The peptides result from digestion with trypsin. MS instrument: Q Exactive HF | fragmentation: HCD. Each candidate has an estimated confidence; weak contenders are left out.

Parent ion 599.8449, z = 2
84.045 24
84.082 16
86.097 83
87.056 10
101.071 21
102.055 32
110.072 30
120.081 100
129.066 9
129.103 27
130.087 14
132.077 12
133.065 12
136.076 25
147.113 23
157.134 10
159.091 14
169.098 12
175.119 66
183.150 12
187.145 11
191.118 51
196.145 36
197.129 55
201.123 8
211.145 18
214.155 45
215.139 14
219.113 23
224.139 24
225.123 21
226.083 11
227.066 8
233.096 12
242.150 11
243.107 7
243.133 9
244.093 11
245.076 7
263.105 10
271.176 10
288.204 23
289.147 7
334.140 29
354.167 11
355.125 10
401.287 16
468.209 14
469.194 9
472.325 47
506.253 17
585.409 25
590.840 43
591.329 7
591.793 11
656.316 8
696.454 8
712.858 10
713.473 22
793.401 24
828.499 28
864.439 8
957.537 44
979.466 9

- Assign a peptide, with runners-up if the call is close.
  QLEDQIAILR
How sure: 99%

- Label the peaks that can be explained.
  {"immonium E-H2O": 84.045, "immonium L/I": 86.097, "a1": 101.071, "immonium E": 102.055, "y1": 175.119, "a2": 214.155, "int(LE-CO)": 215.139, "b2-H2O": 224.139, "b2-NH3": 225.123, "int(ED-H2O)": 227.066, "b2": 242.150, "int(LE)": 243.133, "int(DQ)": 244.093, "int(ED)": 245.076, "y2-NH3": 271.176, "y2": 288.204, "b3-NH3": 354.167, "y3": 401.287, "b4-H2O": 468.209, "b4-NH3": 469.194, "y4": 472.325, "y5": 585.409, "parent-H2O²⁺": 590.840, "parent-NH3²⁺": 591.329, "y6": 713.473, "y7": 828.499, "y8": 957.537}